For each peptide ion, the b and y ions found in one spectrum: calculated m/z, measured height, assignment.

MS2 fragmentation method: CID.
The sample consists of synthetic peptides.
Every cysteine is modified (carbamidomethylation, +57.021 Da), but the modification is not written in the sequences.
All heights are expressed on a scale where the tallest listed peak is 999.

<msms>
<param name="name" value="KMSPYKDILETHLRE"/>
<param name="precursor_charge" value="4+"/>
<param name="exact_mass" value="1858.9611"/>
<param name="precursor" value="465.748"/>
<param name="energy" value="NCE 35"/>
<mz>130.575 148.060 152.584 174.091 185.440 209.126 219.122 222.617 260.143 262.136 277.656 284.142 304.149 304.162 328.180 337.526 347.175 359.532 368.197 375.868 392.701 402.546 417.246 418.566 444.228 472.921 482.252 505.272 505.785 519.610 538.794 554.305 563.299 603.315 607.291 627.346 653.839 655.352 708.878 722.369 735.386 757.404 778.911 784.395 800.920 850.413 866.440 897.479 963.497 1010.563 1076.581 1125.590 1253.685 1306.671</mz>
<intensity>1 12 1 1 6 2 23 10 16 4 200 2 56 56 999 9 29 9 9 21 34 4 415 117 24 39 76 6 670 10 55 215 571 175 97 135 23 128 31 22 24 220 1 98 35 4 1 45 7 6 5 6 1 1</intensity>
<ann>"b2++" "y1" "y2++" "b3++" "y4+++" "y3++" "y5+++" "b4++" "b2" "y6+++" "y4++" "b7+++" "b5++" "y2" "y5++" "y8+++" "b3" "b9+++" "b6++" "y9+++" "y6++" "b10+++" "y3" "y10+++" "b4" "y11+++" "b8++" "y12+++" "y8++" "b13+++" "b9++" "y4" "y9++" "b10++" "b5" "y10++" "b11++" "y5" "y11++" "b12++" "b6" "y12++" "b13++" "y6" "y13++" "b7" "y14++" "y7" "b8" "y8" "b9" "y9" "y10" "b11"</ann>
</msms>

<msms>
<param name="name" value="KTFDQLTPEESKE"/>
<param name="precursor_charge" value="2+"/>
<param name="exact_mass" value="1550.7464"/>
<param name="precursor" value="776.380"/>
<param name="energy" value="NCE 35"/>
<mz>230.150 276.155 363.187 367.198 377.218 410.190 417.721 466.248 492.230 492.245 530.761 530.769 588.275 595.290 620.304 621.273 638.806 712.333 718.325 733.388 819.373 834.436 931.488 932.457 1060.516 1060.531 1175.543 1189.573 1276.606 1322.611 1404.701 1423.659</mz>
<intensity>6 43 139 1 16 3 1 3 406 406 1 1 18 6 31 35 7 94 999 266 380 854 18 140 515 515 89 407 241 136 13 173</intensity>
<ann>"b2" "y2" "y3" "b6++" "b3" "y7++" "b7++" "b8++" "y4" "b4" "y9++" "b9++" "y10++" "b10++" "b5" "y5" "b11++" "y12++" "y6" "b6" "y7" "b7" "b8" "y8" "y9" "b9" "y10" "b10" "b11" "y11" "b12" "y12"</ann>
</msms>

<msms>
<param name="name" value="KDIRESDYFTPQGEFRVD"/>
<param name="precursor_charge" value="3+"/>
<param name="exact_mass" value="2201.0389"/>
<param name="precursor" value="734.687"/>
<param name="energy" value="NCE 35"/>
<mz>233.113 244.129 257.161 268.645 321.682 333.166 357.213 365.198 389.214 422.712 425.706 474.233 504.243 513.314 524.757 536.283 577.777 598.291 628.301 642.357 665.325 676.828 679.822 722.347 729.389 737.336 740.857 769.368 833.889 844.416 845.373 850.405 907.423 923.424 947.458 979.966 985.474 1007.479 1035.008 1037.479 1048.506 1154.548 1195.574 1255.595 1358.638 1480.707 1560.697</mz>
<intensity>3 14 1 1 2 3 3 3 33 68 20 718 55 19 130 142 159 13 601 22 55 64 16 334 2 1 11 32 149 87 37 128 45 6 999 169 46 67 21 150 124 132 14 213 25 1 1</intensity>
<ann>"y2" "b2" "b4++" "y4++" "b5++" "y5++" "b3" "b6++" "y3" "b7++" "y7++" "y8++" "b8++" "b4" "y9++" "y4" "b9++" "y10++" "b10++" "b5" "y5" "b11++" "y11++" "y6" "b6" "y12++" "b12++" "b13++" "b14++" "b7" "y14++" "y7" "b15++" "y15++" "y8" "y16++" "b16++" "b8" "b17++" "y17++" "y9" "b9" "y10" "b10" "y11" "b12" "y13"</ann>
</msms>

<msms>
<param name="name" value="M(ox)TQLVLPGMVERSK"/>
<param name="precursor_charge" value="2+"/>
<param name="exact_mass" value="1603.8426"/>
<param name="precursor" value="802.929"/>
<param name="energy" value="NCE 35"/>
<mz>234.145 249.090 377.149 390.246 452.239 490.233 508.781 519.289 558.316 589.301 614.858 618.357 678.887 686.360 702.385 729.876 749.397 806.419 856.460 903.472 987.500 1016.556 1086.569 1115.624 1215.611 1228.708 1356.767 1371.712 1457.814 1458.744</mz>
<intensity>4 16 70 27 10 111 14 41 22 109 16 47 75 17 156 75 45 12 12 999 28 508 24 196 25 79 19 11 31 28</intensity>
<ann>"y2" "b2" "b3" "y3" "y8++" "b4" "y9++" "y4" "y10++" "b5" "y11++" "y5" "y12++" "b12++" "b6" "b13++" "y6" "y7" "b8" "y8" "b9" "y9" "b10" "y10" "b11" "y11" "y12" "b12" "y13" "b13"</ann>
</msms>